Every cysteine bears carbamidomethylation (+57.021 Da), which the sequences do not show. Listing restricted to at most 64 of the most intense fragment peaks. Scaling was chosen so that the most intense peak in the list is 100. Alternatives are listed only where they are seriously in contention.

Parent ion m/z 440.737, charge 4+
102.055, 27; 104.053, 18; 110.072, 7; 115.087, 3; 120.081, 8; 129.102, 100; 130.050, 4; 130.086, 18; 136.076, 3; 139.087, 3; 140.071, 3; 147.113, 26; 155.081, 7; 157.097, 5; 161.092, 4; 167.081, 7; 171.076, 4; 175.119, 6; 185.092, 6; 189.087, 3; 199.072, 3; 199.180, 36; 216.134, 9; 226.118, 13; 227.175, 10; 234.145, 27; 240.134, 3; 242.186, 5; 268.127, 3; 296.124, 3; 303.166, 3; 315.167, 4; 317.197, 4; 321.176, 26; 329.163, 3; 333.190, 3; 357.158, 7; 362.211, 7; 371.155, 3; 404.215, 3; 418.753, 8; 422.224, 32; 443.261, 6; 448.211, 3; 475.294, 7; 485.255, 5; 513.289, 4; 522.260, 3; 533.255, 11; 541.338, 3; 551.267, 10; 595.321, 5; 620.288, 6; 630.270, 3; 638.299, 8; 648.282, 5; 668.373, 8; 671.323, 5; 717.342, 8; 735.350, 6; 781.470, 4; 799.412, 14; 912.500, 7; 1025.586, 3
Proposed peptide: ILKGEKPGAMPSETSSK
Match confidence: 0.99
Mods: none
Theoretical neutral mass: 1758.9186 Da
Bonds covered: 9 of 16
Observed mass: 1758.919 Da
Interpreted peaks: 102.055: immonium E | 104.053: immonium M | 129.102: y1-H2O | 130.086: y1-NH3 | 147.113: y1 | 155.081: int PG | 157.097: int PS-CO | 161.092: y3^2+ | 167.081: int PS-H2O | 171.076: int TS-H2O | 185.092: int PS | 189.087: int TS | 199.180: a2 | 216.134: y2-H2O | 226.118: int PGA | 227.175: b2 | 234.145: y2 | 242.186: int LK | 303.166: y3-H2O | 315.167: int KGE | 321.176: y3 | 357.158: int PGAM | 404.215: y4-H2O | 422.224: y4 | 443.261: int KGEK | 513.289: b10^2+ | 533.255: y5-H2O | 541.338: b5 | 551.267: y5 | 620.288: y6-H2O | 638.299: y6 | 717.342: y7-H2O | 735.350: y7 | 1025.586: b10

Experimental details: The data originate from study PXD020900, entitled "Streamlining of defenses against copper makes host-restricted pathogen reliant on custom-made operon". Sample: Bordetella bronchiseptica. Experimental condition: material: cells; medium: Stainer-Scholte medium. Digestion of the proteins employed trypsin. Instrument | Q Exactive.